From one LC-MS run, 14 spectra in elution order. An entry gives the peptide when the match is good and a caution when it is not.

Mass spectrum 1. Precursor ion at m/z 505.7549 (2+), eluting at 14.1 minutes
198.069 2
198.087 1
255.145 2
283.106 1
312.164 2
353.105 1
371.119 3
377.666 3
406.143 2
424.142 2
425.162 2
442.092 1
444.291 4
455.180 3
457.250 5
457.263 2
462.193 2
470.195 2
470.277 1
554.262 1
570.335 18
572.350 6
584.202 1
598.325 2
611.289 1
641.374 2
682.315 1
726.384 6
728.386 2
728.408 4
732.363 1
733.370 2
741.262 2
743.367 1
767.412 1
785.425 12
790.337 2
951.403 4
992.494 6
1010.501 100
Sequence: QD(-18.01)GSALGAGPR, 90%
Backbone bonds with an ion: 7 of 10; Source protein: NADH-quinone oxidoreductase (nuoG, A0A0H3C8S6)
Fragment annotation: a2 = 198.087, y2-17 = 255.145, b3 = 283.106, y3-17 = 312.164, b4-17 = 353.105, b5-17 = 424.142, y5 = 457.250, b6 = 554.262, y6 = 570.335, b7 = 611.289, y7 = 641.374, b8 = 682.315, y8 = 728.408, y9-18 = 767.412, y9 = 785.425, precursor = 1010.501

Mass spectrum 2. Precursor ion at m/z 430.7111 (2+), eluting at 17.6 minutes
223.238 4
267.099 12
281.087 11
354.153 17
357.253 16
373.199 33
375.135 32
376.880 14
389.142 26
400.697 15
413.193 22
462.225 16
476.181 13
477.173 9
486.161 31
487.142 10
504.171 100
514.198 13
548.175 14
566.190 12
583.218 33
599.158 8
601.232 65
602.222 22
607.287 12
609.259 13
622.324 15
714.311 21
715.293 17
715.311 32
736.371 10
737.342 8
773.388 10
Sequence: D(-18.01)GYGEPIK, 45%; else DGYGE(-18.01)PIK, 30%
The fragments leave the site open.
Fragment annotation (top candidate): y3 = 357.253, y7-18^2+ = 373.199, b4 = 375.135, a5 = 476.181, b5-18 = 486.161, b5 = 504.171, b6-18 = 583.218, b6 = 601.232, b7 = 714.311

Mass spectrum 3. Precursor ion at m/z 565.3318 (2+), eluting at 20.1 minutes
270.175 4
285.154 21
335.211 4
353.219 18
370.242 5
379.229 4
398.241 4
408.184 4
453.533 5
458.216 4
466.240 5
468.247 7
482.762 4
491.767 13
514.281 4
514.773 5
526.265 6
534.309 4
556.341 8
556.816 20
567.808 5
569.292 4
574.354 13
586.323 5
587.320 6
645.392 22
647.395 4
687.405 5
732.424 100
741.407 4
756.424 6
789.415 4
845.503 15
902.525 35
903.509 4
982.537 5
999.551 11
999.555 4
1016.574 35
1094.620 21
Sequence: LNGLSAEK(+57.02)LK, 65%; else LNGLSAEKLK(+57.02), 5%
The fragments leave the site open.
Fragment annotation (top candidate): b3 = 285.154, a4 = 370.242, b4 = 398.241, b5-17 = 468.247, y4-18 = 556.341, precursor-17^2+ = 556.816, y4 = 574.354, y5 = 645.392, y6 = 732.424, y7 = 845.503, y8 = 902.525, y9-17 = 999.551, y9 = 1016.574

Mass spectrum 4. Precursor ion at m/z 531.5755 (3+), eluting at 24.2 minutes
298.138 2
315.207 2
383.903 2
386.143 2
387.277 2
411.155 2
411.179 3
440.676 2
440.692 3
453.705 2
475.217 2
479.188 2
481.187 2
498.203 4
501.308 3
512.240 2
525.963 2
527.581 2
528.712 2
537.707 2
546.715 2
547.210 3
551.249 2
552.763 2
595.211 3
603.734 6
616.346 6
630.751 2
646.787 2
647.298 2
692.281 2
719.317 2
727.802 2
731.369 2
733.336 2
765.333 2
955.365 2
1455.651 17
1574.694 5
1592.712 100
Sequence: HYQAAGPVDDNVLR with a calcium ion in place of two protons (+37.947 Da) (unlocalised), 30%
Fragment annotation: y3 = 387.277, b3-18 = 411.179, y4 = 501.308, b10-18^2+ = 537.707, b10^2+ = 546.715, b11-17^2+ = 595.211, b11^2+ = 603.734, y5 = 616.346, y12^2+ = 646.787, y13-18^2+ = 719.317, y13 = 1455.651

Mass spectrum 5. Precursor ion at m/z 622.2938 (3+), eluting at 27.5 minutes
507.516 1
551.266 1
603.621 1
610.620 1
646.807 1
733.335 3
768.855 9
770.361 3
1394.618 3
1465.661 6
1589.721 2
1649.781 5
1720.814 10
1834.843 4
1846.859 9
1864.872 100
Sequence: GSALAAVEGRDPQIGEEK + a calcium ion in place of two protons (+37.947 Da) (site open), 40%
Fragment annotation: y13^2+ = 733.335, y14^2+ = 768.855, y12 = 1394.618, y13 = 1465.661, b16 = 1589.721, y15 = 1649.781, y16 = 1720.814, precursor = 1864.872

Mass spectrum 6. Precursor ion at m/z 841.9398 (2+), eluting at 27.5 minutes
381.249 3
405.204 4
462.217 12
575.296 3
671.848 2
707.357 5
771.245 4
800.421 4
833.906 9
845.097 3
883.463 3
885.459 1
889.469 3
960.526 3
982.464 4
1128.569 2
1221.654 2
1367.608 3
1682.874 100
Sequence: ALAAVEGRDPQIGEEK, 90%
Backbone bonds with an ion: 5 of 15; Source protein: Elongation factor Tu (tufA, Q99QM0)
Fragment annotation: y3 = 405.204, y4 = 462.217, y5 = 575.296, y7 = 800.421, b9 = 883.463, y10 = 1128.569, b12 = 1221.654, precursor = 1682.874

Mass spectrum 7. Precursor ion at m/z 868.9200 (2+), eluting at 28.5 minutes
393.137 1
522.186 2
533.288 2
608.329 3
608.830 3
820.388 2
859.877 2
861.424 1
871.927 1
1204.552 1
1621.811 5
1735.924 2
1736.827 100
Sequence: DGYGEPIK(+57.02)TADGGIMR, 35%
Fragment annotation: b4 = 393.137, b5 = 522.186, y5 = 533.288, y11^2+ = 608.329, y11^2+ isotope = 608.830, y8 = 820.388, b11 = 1204.552, y15 = 1621.811, precursor = 1736.827

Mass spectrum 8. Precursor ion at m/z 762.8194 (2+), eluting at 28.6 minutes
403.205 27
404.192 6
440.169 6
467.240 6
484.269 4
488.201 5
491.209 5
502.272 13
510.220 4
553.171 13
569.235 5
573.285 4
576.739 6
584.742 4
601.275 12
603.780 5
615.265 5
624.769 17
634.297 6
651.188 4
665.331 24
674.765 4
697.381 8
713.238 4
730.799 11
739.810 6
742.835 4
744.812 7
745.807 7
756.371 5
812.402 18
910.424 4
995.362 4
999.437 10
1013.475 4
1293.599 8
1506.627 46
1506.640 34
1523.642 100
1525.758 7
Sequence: SGDLDSNFYVNNR and an aluminium ion in place of three protons (+23.958 Da), position not fixed by the fragments, 40%
Fragment annotation: y3 = 403.205, y4 = 502.272, y5 = 665.331, b7 = 713.238, y6 = 812.402, y8 = 1013.475

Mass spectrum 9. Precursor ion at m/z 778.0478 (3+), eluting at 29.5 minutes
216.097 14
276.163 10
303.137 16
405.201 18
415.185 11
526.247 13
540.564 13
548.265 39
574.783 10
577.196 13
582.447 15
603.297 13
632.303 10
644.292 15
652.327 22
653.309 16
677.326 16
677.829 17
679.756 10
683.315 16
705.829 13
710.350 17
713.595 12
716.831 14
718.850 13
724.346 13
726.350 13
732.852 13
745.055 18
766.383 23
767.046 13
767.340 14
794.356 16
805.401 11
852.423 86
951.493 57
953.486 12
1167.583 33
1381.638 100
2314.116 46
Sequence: AVHTGSQQANTANTVSLDAW(+3.99)TR, 35%
Fragment annotation: y2 = 276.163, b8^2+ = 405.201, b11^2+ = 548.265, b12-18^2+ = 574.783, y7 = 852.423, y8 = 951.493, b14 = 1381.638

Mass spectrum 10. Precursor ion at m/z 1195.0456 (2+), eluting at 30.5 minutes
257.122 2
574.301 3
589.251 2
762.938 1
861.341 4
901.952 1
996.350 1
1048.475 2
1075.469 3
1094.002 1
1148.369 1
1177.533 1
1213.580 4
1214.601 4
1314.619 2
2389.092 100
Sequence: AMEQQN(+0.98)GTTLTPDQAVEQGVDR, 45%; else AMEQQ(+0.98)NGTTLTPDQAVEQGVDR, 5%; else AMEQ(+0.98)QNGTTLTPDQAVEQGVDR, 5%
The fragments leave the site open.
Fragment annotation (top candidate): y5 = 574.301, b8 = 861.341, b10 = 1075.469, y20^2+ = 1094.002, y11 = 1213.580, y12 = 1314.619, precursor = 2389.092

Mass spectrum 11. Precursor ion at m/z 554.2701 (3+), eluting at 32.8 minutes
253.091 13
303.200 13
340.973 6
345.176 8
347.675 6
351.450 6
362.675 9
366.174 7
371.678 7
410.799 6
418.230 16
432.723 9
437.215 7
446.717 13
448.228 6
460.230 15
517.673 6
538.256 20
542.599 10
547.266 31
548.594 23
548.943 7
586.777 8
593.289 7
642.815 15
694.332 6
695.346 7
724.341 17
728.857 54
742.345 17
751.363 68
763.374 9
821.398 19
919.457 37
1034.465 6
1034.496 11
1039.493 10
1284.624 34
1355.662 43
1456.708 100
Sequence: GFTALHDPAGFEN(+0.98)GVK, 98%
Backbone bonds with an ion: 9 of 15; Source protein: Carboxymethylenebutenolidase (CCNA_00511, A0A0H3C611)
Fragment annotation: y3 = 303.200, y6^2+ = 347.675, b7-18^2+ = 362.675, int. LHD = 366.174, b7^2+ = 371.678, y4 = 418.230, int. ALHD = 437.215, b9-18^2+ = 446.717, y9^2+ = 460.230, y5 = 547.266, precursor-17^3+ = 548.594, y12^2+ = 642.815, y6 = 694.332, b7-18 = 724.341, y14^2+ = 728.857, b7 = 742.345, y7 = 751.363, b8-18 = 821.398, y9 = 919.457, y12 = 1284.624, y13 = 1355.662, y14 = 1456.708

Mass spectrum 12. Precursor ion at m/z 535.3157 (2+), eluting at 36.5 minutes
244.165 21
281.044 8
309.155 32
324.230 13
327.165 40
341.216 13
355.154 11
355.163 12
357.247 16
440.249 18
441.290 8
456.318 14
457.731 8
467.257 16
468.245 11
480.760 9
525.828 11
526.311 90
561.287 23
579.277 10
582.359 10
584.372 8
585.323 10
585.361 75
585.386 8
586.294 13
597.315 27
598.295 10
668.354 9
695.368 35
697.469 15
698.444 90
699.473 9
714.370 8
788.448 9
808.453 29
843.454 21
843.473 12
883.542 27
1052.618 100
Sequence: QGSVLQ(+0.98)VLPK, 98%
Backbone bonds with an ion: 5 of 9; Source protein: Large ribosomal subunit protein uL24 (rplX, B8H4E5)
Fragment annotation: y2 = 244.165, y6-17^2+ = 341.216, b4-17 = 355.163, y3 = 357.247, y4 = 456.318, b5-18 = 467.257, b5-17 = 468.245, precursor-18^2+ = 526.311, y5 = 585.361, b7-18 = 695.368, y6 = 698.444, b8-18 = 808.453

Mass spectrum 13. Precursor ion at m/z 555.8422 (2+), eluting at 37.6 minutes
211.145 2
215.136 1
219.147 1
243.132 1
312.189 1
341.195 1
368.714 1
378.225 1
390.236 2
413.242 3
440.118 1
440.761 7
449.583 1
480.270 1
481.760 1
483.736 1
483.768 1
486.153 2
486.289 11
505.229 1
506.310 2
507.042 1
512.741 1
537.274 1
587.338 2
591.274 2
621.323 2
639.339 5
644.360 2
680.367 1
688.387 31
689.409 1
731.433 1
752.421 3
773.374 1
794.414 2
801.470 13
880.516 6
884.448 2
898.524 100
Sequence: VLPLTTPELK, 99%
Backbone bonds with an ion: 6 of 9; Source protein: UPF0246 protein CCNA_03496 (CCNA_03496, B8H5B6)
Fragment annotation: int. LP = 211.145, int. EL = 243.132, int. PLT = 312.189, int. PLTT = 413.242, y8-18^2+ = 440.761, y4 = 486.289, y9^2+ = 506.310, y5 = 587.338, y6 = 688.387, y7 = 801.470, y8-18 = 880.516, y8 = 898.524

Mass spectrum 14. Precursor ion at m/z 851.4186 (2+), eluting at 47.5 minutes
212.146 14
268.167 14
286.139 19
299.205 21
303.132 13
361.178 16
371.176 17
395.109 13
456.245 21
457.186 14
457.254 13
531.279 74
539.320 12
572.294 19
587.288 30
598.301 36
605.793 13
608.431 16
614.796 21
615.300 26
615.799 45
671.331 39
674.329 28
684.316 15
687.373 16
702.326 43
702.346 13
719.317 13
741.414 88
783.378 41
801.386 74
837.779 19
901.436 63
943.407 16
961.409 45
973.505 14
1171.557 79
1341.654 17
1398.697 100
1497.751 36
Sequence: C(+57.02)GIGGTGVVC(+57.02)PIGLGVEG, 90%
Backbone bonds with an ion: 7 of 17; Source protein: Peptide methionine sulfoxide reductase MsrA 1 (msrA1, Q9A9I6)
Fragment annotation: int. PIG = 268.167, y3-18 = 286.139, y4 = 361.178, int. C(+57.02)PI = 371.176, y5-18 = 456.245, y6 = 531.279, a8 = 674.329, b8-18 = 684.316, b8 = 702.326, y8 = 741.414, b9-18 = 783.378, b9 = 801.386, y9 = 901.436, b10-18 = 943.407, b10 = 961.409, b12 = 1171.557, b14 = 1341.654, b15 = 1398.697, b16 = 1497.751

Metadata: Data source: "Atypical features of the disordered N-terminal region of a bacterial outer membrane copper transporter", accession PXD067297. Species sampled: Caulobacter vibrioides NA1000. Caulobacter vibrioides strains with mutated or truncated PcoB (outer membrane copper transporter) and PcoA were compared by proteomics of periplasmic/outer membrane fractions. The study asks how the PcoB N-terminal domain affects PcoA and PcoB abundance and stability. Experimental condition: strain: NA1000; medium: PYE. The sample was digested using trypsin. The instrument was timsTOF Pro.